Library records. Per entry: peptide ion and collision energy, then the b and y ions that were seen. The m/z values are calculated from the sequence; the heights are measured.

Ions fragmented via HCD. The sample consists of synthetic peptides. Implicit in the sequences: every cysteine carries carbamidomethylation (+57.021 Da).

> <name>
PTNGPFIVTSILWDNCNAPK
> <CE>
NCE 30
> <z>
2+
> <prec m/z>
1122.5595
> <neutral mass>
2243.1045
peak_mz | Int. | Annotation
:--- | :--- | :---
147.1128 | 2369 | y1
244.1656 | 7421 | y2
315.2027 | 1727 | y3
370.1721 | 2239 | b4
614.2933 | 1614 | b6
703.3192 | 5673 | y6
727.3774 | 2447 | b7
818.3461 | 5932 | y7
826.4457 | 2607 | b8
1004.4254 | 7128 | y8
1117.5095 | 8734 | y9
1230.5936 | 5102 | y10
1317.6256 | 5014 | y11
1418.6732 | 9975 | y12
1517.7417 | 9999 | y13
1630.8258 | 1999 | y14
//

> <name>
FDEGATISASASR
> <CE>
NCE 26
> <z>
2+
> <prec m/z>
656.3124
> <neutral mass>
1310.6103
peak_mz | Int. | Annotation
:--- | :--- | :---
175.1190 | 297 | y1
262.1510 | 437 | y2
263.1026 | 4975 | b2
333.1881 | 567 | y3
346.1903 | 49 | y7(2+)
392.1452 | 1588 | b3
396.7141 | 61 | y8(2+)
420.2201 | 1588 | y4
449.1667 | 851 | b4
491.2572 | 2197 | y5
520.2038 | 1218 | b5
525.2647 | 530 | y11(2+)
578.2892 | 9999 | y6
582.7782 | 62 | y12(2+)
621.2515 | 738 | b6
691.3734 | 4716 | y7
734.3356 | 376 | b7
792.4210 | 7358 | y8
821.3676 | 97 | b8
863.4581 | 1598 | y9
892.4047 | 39 | b9
920.4796 | 3855 | y10
979.4367 | 25 | b10
1049.5222 | 1836 | y11
1164.5491 | 676 | y12
//

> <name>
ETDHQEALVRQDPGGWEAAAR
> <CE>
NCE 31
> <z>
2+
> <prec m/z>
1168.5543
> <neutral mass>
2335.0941
peak_mz | Int. | Annotation
:--- | :--- | :---
175.1190 | 910 | y1
246.1561 | 140 | y2
388.2303 | 929 | y4
611.2420 | 239 | b5
740.2845 | 165 | b6
798.9157 | 392 | y15(2+)
817.3819 | 119 | b15(2+)
817.3951 | 119 | y8
914.4479 | 9999 | y9
995.9957 | 1410 | y18(2+)
1023.4742 | 170 | b9
1157.5334 | 137 | y11
1422.6608 | 3947 | b12
//